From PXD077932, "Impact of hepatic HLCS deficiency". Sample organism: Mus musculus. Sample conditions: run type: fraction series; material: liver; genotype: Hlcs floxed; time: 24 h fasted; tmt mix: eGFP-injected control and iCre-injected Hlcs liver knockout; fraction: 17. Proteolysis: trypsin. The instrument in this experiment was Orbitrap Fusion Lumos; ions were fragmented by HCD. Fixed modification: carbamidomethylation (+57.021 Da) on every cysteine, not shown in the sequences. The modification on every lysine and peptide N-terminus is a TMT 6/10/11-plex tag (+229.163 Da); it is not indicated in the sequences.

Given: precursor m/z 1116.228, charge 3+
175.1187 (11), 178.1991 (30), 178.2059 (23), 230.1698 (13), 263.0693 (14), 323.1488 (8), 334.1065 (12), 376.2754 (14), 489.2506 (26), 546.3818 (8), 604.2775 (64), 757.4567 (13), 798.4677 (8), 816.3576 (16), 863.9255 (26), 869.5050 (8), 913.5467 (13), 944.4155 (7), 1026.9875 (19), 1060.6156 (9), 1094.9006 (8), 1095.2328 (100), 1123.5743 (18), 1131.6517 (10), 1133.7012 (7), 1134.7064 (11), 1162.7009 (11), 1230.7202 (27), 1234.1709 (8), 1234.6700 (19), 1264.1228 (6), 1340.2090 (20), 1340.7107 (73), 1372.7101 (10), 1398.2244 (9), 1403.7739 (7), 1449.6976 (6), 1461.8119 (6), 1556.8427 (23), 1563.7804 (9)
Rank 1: GSDDPDQIREGVLDAM[Oxidation]GDVAFGVPSVIVSR
ID confidence: 90%
Could also be: none found
Modifications: oxidation on M16
Elemental formula: C140[13C]4H233N38[15N]O50S
Calculated monoisotopic mass: 3345.6714 Da
Intensity explained: 38%
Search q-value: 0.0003
From protein: Carboxylesterase 1F (Ces1f, Q91WU0)
Position in protein: 404-433
Order not fixed by the main ion series: G1-D3, P5-D6, I8-D14, A15-D18, G22-V23, P24-S29
Annotation:
175.1187 y(1)
230.1698 cleaved tag
334.1065 internal-DAM[Oxidation]
489.2506 b(3)
604.2775 b(4)
757.4567 y(7)
816.3576 b(6)
863.9255 b(14)^2
913.5467 y(9)
944.4155 b(7)
1060.6156 y(10)
1094.9006 precursor-CH4SO^3
1131.6517 y(11)
1230.7202 y(12)
1556.8427 y(16)-CH4SO